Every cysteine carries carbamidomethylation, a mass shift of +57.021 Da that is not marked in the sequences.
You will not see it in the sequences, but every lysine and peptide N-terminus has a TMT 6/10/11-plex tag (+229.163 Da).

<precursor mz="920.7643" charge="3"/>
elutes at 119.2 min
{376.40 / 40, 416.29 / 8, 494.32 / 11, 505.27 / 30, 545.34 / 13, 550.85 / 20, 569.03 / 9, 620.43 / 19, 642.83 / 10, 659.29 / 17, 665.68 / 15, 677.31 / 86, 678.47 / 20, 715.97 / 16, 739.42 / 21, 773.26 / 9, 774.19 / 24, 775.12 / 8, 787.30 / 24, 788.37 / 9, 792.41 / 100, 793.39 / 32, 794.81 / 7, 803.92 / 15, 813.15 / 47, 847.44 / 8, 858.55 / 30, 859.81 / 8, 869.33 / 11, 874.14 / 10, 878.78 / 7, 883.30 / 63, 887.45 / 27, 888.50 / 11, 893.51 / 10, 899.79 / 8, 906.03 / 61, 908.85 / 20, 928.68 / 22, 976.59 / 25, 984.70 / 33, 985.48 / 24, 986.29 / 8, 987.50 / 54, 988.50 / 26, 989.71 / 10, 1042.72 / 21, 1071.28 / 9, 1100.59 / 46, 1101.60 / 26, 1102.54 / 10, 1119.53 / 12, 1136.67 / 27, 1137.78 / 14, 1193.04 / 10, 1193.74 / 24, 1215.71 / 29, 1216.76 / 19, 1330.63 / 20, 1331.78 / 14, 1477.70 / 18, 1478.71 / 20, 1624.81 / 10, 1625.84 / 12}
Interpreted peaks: 376.40 y1 | 505.27 y2 | 620.43 y3 | 677.31 y4 | 792.41 y5 | 976.59 y7 | 1136.67 y8 | 569.03 y8²⁺ | 715.97 y10²⁺ | 773.26 y11²⁺ | 416.29 b2 | 545.34 b3 | 659.29 b4 | 787.30 b5 | 858.55 b6 | 1100.59 b8 | 1215.71 b9 | 1330.63 b10 | 1477.70 b11 | 739.42 b11²⁺ | 1624.81 b12 | 813.15 b12²⁺ | 928.68 b14²⁺ | 984.70 b15²⁺ | 1071.28 b17²⁺ | 1193.04 b19²⁺ | 803.92 b12-H2O²⁺ | 887.45 y13²⁺ or y6-H2O | 987.50 b7 or y15²⁺ | 1042.72 b16²⁺ or y16-H2O²⁺ | 1119.53 y8-NH3 or b18-H2O²⁺ | 678.47 y4 iso1 | 788.37 b5 iso1 | 793.39 y5 iso1 | 1101.60 b8 iso1 | 1137.78 y8 iso1 | 1216.76 b9 iso1 | 1331.78 b10 iso1 | 1478.71 b11 iso1 | 1625.84 b12 iso1
Candidate: SVENQAELDDFM[+15.9949]CALDGDEK
Match confidence: 99%
Elemental formula: C109[13C]8H184N26[15N]2O44S2; Backbone bonds with an ion: 17 of 19; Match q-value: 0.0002; Protein's organism: Paratrimastix pyriformis; Neutral mass: 2759.271 Da

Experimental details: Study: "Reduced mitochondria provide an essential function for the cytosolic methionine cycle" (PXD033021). Material from Paratrimastix pyriformis was analysed. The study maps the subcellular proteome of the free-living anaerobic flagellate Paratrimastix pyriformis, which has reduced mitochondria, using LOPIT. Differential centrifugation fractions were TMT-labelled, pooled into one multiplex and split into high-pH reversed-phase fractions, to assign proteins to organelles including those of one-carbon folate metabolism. The peptides result from digestion with trypsin. Spectra from Orbitrap Fusion, fragmentation method CID. Expect fragment mass errors of up to 0.5 m/z.